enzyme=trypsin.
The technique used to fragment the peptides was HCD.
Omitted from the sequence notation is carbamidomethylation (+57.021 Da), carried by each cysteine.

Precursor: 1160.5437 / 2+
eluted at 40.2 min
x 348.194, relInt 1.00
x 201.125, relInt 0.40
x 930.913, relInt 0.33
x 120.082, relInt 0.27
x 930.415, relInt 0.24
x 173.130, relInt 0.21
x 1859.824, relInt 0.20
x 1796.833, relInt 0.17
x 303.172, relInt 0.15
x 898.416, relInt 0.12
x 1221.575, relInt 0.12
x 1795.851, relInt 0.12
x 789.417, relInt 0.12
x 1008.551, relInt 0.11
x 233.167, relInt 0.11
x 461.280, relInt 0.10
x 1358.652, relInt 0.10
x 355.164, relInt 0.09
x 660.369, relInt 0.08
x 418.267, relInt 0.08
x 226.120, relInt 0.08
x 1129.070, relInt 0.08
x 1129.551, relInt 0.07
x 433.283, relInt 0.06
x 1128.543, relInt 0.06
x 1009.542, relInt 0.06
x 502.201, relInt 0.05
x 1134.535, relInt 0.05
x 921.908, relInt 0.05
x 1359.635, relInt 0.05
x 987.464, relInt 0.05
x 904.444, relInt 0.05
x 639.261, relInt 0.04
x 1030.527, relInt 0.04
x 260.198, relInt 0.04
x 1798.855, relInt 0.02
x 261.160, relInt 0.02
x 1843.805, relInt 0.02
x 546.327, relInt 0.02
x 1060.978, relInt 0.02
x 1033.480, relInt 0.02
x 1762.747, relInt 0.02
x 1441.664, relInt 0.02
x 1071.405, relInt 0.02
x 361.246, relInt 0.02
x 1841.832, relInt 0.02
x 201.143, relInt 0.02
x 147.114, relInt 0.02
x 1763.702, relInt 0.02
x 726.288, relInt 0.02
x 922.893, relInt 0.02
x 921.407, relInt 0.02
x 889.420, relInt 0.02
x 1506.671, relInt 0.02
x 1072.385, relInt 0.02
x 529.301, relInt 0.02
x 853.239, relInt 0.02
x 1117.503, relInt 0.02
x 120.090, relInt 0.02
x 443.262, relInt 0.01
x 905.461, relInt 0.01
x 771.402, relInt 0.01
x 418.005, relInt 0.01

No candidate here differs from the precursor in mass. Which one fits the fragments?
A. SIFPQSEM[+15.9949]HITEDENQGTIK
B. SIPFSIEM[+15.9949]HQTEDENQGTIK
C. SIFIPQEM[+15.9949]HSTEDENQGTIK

Answer: C (SIFIPQEM[+15.9949]HSTEDENQGTIK). Matches (b and y ions) = 12 for A, 11 for B and 17 for C.

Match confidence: 99%
Assignments:
m/z 120.082: F immonium
m/z 147.114: y1
m/z 173.130: a2
m/z 201.125: b2
m/z 226.120: internal-PQ
m/z 233.167: internal-IF-28
m/z 260.198: y2
m/z 261.160: internal-IF
m/z 348.194: b3
m/z 355.164: internal-PQE
m/z 361.246: y3
m/z 418.267: y4
m/z 433.283: a4
m/z 443.262: b4-18
m/z 461.280: b4
m/z 502.201: internal-PQEM[+15.9949]
m/z 529.301: y5-17
m/z 546.327: y5
m/z 639.261: internal-PQEM[+15.9949]H
m/z 660.369: y6
m/z 726.288: internal-PQEM[+15.9949]HS
m/z 771.402: y7-18
m/z 789.417: y7
m/z 898.416: y16-64(2+)
m/z 904.444: y8
m/z 921.407: y16-18(2+)
m/z 921.908: y16-17(2+)
m/z 930.415: y16(2+)
m/z 930.913: y16(2+) 13C
m/z 1033.480: y9
m/z 1117.503: y10-17
m/z 1128.543: parent-64(2+)
m/z 1134.535: y10
m/z 1221.575: y11
m/z 1441.664: y13-64
m/z 1762.747: y15
m/z 1841.832: y16-18
m/z 1859.824: y16